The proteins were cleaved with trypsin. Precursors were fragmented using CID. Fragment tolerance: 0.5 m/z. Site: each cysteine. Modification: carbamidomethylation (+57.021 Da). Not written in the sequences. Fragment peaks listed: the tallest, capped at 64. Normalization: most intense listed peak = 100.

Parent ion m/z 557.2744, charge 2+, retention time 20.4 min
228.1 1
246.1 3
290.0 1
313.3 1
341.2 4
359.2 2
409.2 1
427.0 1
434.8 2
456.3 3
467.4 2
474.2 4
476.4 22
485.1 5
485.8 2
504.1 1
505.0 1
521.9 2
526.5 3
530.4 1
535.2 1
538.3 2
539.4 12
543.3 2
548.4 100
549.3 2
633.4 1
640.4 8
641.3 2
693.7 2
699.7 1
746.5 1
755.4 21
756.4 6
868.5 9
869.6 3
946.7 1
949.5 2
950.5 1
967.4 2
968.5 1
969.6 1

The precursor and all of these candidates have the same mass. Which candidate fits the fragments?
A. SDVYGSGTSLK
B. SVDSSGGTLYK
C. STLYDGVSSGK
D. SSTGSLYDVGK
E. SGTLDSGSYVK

E, sequence SGTLDSGSYVK. Series b and y, matched ions: 4 for A, 2 for B, 1 for C, 1 for D and 11 for E.

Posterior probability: 99%
Ions assigned: 640.4 = y6, 755.4 = y7, 868.5 = y8, 485.1 = y9^2, 246.1 = b3, 474.2 = b5, 967.4 = b10, 476.4 = y9-H2O^2, 341.2 = b4-H2O, 456.3 = b5-H2O, 949.5 = b10-H2O, 548.4 = precursor-H2O^2, 641.3 = y6 iso1, 756.4 = y7 iso1, 869.6 = y8 iso1, 950.5 = b10-H2O iso1, 968.5 = b10 iso1